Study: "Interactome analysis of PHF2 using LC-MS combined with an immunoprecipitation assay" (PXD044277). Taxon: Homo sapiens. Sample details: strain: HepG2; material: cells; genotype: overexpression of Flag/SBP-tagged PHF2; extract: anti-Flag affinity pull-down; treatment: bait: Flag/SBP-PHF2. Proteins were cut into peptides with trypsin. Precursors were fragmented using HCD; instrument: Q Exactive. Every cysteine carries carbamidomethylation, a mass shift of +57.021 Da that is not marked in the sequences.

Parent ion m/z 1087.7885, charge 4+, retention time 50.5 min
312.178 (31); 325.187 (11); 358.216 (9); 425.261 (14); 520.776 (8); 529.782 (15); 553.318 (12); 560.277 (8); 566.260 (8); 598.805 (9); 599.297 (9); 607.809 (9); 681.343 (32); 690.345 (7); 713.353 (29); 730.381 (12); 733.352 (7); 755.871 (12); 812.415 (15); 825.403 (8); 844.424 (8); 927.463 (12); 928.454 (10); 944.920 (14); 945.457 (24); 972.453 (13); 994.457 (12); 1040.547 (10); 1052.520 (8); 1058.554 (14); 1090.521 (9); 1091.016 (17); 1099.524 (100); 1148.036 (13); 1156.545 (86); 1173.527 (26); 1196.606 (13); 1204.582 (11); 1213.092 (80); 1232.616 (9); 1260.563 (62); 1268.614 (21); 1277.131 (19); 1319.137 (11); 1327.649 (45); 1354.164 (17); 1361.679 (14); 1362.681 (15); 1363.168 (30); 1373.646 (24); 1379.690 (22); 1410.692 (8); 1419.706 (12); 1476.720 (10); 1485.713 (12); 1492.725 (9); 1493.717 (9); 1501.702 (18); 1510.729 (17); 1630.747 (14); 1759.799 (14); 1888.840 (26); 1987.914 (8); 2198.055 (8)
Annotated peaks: 312.178 [y2 +HR] | 425.261 [y3 +I] | 553.318 [y4 +Q] | 713.353 [y5 +C] | 812.415 [y6 +V] | 972.453 [y7 +C] | 1173.527 [y9 +SN] | 1260.563 [y10 +S] | 1373.646 [y11 +L] | 1501.702 [y12 +Q] | 1630.747 [y13 +E] | 1759.799 [y14 +E] | 1888.840 [y15 +E] | 944.920 [y15²⁺] | 1987.914 [y16 +V] | 994.457 [y16²⁺] | 2198.055 [y18 +PL] | 1099.524 [y18²⁺] | 733.352 [y18³⁺] | 1156.545 [y19²⁺ +N] | 1213.092 [y20²⁺ +L] | 1277.131 [y21²⁺ +Q] | 1327.649 [y22²⁺ +T] | 1363.168 [y23²⁺ +A] | 1419.706 [y24²⁺ +L] | 358.216 [b3 +LLM] | 560.277 [b5 +SD] | 730.381 [b7 +GL] | 844.424 [b8 +N] | 1058.554 [b10 +TL] | 1232.616 [b12 +SS] | 1379.690 [b13 +F] | 1510.729 [b14 +M] | 1090.521 [y18-H2O²⁺] | 1091.016 [y18-NH3²⁺] | 1148.036 [y19-NH3²⁺] | 1204.582 [y20-NH3²⁺] | 1268.614 [y21-NH3²⁺] | 1319.137 [y22-NH3²⁺] | 1354.164 [y23-H2O²⁺] | 1410.692 [y24-H2O²⁺] | 1476.720 [y25-NH3²⁺] | 599.297 [b6-H2O] | 927.463 [b9-H2O] | 928.454 [b9-NH3] | 1040.547 [b10-H2O] | 1361.679 [b13-H2O] | 1362.681 [b13-NH3] | 1492.725 [b14-H2O] | 1493.717 [b14-NH3] | 325.187 [internal-LNP]
Candidates, best first:
- LLMSDGLNTLSSFMLATQLNPLVEEEQLSSNCVCQIHR | very strong, 99%
Mods: only the fixed ones
Matched intensity: 86%
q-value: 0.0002
Source protein: Replication protein A 70 kDa DNA-binding subunit (RPA1, P27694)
Species: Homo sapiens
Residues whose order the peaks leave open: L1-M3, S4-D5, G6-L7, T9-L10, P21-L22, S30-N31, H37-R38